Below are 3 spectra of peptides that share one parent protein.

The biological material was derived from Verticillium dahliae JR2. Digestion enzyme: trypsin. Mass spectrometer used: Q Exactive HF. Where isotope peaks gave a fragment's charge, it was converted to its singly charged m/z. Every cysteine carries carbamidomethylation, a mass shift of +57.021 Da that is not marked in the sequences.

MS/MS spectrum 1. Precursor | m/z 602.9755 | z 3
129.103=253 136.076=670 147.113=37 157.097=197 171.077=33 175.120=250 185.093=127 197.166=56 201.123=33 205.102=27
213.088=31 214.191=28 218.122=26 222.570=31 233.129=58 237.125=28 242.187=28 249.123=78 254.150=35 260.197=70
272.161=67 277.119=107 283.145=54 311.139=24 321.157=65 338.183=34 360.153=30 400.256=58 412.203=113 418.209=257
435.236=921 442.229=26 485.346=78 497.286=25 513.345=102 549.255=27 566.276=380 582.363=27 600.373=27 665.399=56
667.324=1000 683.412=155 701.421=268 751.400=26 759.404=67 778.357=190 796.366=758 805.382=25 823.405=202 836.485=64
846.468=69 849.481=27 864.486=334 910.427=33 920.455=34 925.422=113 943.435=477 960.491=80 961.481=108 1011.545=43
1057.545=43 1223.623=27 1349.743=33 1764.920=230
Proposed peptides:
* KISAISTYFETMPYR (confidence 0.99)
Fragment assignments: 667.32 [y5], 435.24 [y3], 796.37 [y6], 136.08 [immonium Y], 943.44 [y7], 566.28 [y4], 864.49 [b8], 701.42 [b7], 418.21 [y3-17], 175.12 [y1], 778.36 [y6-18], 683.41 [b7-18], 925.42 [y7-18], 277.12 [int FE], 513.35 [b5], 249.12 [int FE-28], 485.35 [a5], 846.47 [b8-18], 272.16 [int ISA], 321.16 [y2-17], 836.49 [a8], 400.26 [b4], 283.15 [int YF-28], 1011.55 [b9], 254.15 [int ISA-18], 338.18 [y2], 201.12 [int IS], 242.19 [b2], 214.19 [a2], 549.26 [y4-17], 1223.62 [b11-18], 582.36 [b6-18], 600.37 [b6], 218.12 [y3^2], 311.14 [int YF]

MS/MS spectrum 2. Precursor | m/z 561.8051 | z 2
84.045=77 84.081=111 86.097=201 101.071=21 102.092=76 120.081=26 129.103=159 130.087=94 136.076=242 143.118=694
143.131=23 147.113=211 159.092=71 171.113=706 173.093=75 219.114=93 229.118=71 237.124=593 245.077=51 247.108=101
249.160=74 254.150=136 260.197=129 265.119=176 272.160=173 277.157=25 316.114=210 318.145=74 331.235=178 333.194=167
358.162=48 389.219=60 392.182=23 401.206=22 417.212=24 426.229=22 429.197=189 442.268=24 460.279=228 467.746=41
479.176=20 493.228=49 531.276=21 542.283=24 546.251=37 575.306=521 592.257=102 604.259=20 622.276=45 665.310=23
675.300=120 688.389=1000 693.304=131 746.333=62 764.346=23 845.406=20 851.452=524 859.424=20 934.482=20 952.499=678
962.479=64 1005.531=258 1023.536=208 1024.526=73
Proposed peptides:
* VATYIDEAIK (confidence 0.99)
Fragment assignments: 688.39 [y6], 171.11 [b2], 143.12 [a2], 952.50 [y8], 237.12 [int TY-28], 851.45 [y7], 575.31 [y5], 1005.53 [y9-18], 136.08 [immonium Y], 460.28 [y4], 147.11 [y1], 316.11 [int DEA], 1023.54 [y9], 86.10 [immonium L/I], 429.20 [int IDEA], 331.24 [y3], 265.12 [int TY], 272.16 [b3], 129.10 [y1-18], 254.15 [b3-18], 260.20 [y2], 84.08 [immonium K-17], 247.11 [int TY-18], 130.09 [y1-17], 84.05 [immonium E-18], 173.09 [int AT], 249.16 [int YI-28], 229.12 [int ID], 245.08 [int DE], 493.23 [int TYID], 358.16 [int IDE], 467.75 [y8-18^2], 277.16 [int YI], 442.27 [y4-18], 417.21 [b4-18], 392.18 [int YID], 426.23 [y7^2], 845.41 [b8-18], 934.48 [y8-18]

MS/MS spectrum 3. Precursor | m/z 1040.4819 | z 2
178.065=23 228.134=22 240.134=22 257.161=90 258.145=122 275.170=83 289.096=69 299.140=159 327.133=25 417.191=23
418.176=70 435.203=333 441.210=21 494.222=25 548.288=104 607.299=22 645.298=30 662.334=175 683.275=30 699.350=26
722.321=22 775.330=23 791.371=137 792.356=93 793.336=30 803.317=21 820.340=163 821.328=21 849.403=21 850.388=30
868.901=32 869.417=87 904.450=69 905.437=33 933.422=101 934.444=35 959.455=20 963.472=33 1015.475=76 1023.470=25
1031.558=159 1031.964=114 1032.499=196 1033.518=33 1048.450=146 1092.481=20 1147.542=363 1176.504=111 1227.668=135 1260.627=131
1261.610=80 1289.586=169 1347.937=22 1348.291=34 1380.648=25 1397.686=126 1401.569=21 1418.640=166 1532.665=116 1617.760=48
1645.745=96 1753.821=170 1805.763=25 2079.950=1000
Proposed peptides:
* YYGGNQHIDQIENLCQK (confidence 0.99)
Fragment assignments: 2079.95 [precursor], 1147.54 [y9], 435.20 [y3], 1032.50 [y8], 662.33 [y5], 1753.82 [y15], 1289.59 [b11], 1418.64 [b12], 820.34 [b7], 299.14 [a2], 1048.45 [b9], 791.37 [y6], 1260.63 [y10], 1397.69 [y11], 258.15 [y2-17], 1532.67 [b13], 1031.96 [precursor-17^2], 1176.50 [b10], 548.29 [y4], 933.42 [b8], 1645.75 [b14], 257.16 [y2-18], 275.17 [y2], 1015.48 [y8-17], 418.18 [y3-17], 289.10 [int CQ], 904.45 [y7], 1617.76 [a14], 868.90 [y15-17^2], 683.28 [b6], 645.30 [b11^2], 699.35 [y11^2], 327.13 [b2], 1380.65 [y11-17], 1805.76 [b15], 417.19 [y3-18], 228.13 [int NL], 803.32 [b7-17]

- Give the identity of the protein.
  Serine hydroxymethyltransferase (BJF96_g4155, A0A2J8F664).

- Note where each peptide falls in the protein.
  YYGGNQHIDQIENLCQK (78-94), KISAISTYFETMPYR (155-169), VATYIDEAIK (416-425).

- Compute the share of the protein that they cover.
  Residues covered: 42; residues in the protein: 483; coverage: 9%.